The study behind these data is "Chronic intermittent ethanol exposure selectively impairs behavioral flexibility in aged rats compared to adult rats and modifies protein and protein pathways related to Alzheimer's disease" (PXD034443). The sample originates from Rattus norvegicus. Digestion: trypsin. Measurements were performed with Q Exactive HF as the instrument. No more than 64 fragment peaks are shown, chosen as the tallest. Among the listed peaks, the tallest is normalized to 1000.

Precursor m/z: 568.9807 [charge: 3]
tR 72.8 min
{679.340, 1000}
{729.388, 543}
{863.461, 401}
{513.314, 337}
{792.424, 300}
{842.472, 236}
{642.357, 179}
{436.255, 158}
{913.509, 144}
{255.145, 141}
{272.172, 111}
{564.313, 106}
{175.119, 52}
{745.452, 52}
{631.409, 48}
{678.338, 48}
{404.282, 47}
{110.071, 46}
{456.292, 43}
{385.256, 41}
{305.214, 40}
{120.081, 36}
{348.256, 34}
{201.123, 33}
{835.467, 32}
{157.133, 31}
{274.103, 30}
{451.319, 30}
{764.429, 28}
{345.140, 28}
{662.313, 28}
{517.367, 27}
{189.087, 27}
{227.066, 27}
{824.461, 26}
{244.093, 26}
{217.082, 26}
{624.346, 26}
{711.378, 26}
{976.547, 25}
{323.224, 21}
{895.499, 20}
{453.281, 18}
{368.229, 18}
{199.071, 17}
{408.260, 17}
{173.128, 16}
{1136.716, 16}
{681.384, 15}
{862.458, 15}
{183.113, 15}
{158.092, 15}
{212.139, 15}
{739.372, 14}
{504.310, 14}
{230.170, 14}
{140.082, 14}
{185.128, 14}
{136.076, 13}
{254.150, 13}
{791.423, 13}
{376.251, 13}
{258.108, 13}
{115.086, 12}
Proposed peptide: [+304.2071]-MQDLALSEGALPR [very high]
Modified residues: a TMTpro tag on the N-terminus | Calculated mass: 1703.9201 Da | Explained intensity: 88% | Cleavages seen: 12 of 12 | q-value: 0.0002 | Protein match: DnaJ heat shock protein family (Hsp40) member C13 (Dnajc13, A0A8I6AFJ7) | Location: 600-612 | Taxon: Rattus norvegicus | Order taken from the database: none
Ion assignments: y1 175.119; y2 272.172; y3 385.256; y4 456.292; y5 513.314; y6 642.357; y7 729.388; y8 842.472; y9 913.509; b1 436.255; b2 564.313; b3 679.340; b4 792.424; b5 863.461; b6 976.547; y1-17 158.092; y2-17 255.145; y3-17 368.229; y6-18 624.346; y7-18 711.378; y8-18 824.461; y9-18 895.499; b3-17 662.313; a1 408.260; a4 764.429; a5 835.467; LA-28 internal 157.133; LS-28 internal 173.128; LS-18 internal 183.113; LA internal 185.128; SE-28 internal 189.087; SE-18 internal 199.071; LS internal 201.123; SE internal 217.082; QD internal 244.093; EGA internal 258.108; SEG internal 274.103; SEGA internal 345.140; whole tag 305.214